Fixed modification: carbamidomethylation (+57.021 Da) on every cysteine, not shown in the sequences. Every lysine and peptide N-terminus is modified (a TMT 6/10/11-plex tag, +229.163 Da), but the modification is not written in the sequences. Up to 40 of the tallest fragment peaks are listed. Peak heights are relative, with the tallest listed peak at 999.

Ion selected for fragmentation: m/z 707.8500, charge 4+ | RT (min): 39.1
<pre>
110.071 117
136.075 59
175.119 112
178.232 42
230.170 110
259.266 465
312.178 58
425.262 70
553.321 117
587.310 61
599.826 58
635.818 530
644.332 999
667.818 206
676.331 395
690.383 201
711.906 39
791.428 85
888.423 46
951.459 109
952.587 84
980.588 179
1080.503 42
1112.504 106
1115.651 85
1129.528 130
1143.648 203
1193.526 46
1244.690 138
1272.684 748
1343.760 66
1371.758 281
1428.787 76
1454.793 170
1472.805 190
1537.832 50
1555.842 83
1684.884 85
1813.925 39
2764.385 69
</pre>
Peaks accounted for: [(175.119, "y(1) +R"), (312.178, "y(2) +H"), (425.262, "y(3) +L"), (553.321, "y(4) +Q"), (690.383, "y(5) +H"), (791.428, "y(6) +T"), (951.459, "y(7) +C"), (1080.503, "y(8) +E"), (980.588, "b(4)"), (1143.648, "b(5) +Y"), (1272.684, "b(6) +E"), (1371.758, "b(7) +V"), (1472.805, "b(8) +T"), (1454.793, "b(8)-H2O"), (1555.842, "b(9)-CH4SO"), (1684.884, "b(10)-CH4SO"), (1813.925, "b(11)-CH4SO"), (1129.528, "b(14)-H2O^2+"), (952.587, "a(4)"), (1115.651, "a(5)"), (1244.690, "a(6)"), (1343.760, "a(7)"), (110.071, "H immonium"), (136.075, "Y immonium"), (230.170, "intact tag")]
Candidate sequences:
  EKTYYEVTM[Oxidation]EECTHQLHR, high
Molecular formula: C116[13C]8H192N30[15N]2O39S2
Calculated monoisotopic mass: 2827.3675 Da
Mass error: +1.2 ppm
Intensity explained: 53%
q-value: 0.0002
Neutral mass: 2827.371 Da

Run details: Material from Bacillus subtilis PY79 was analysed. Recorded for this sample: strain: PY79; material: mature spores; extract: high pH reversed-phase peptide fraction; fraction: 2. The digesting enzyme was trypsin. Run on Orbitrap Fusion.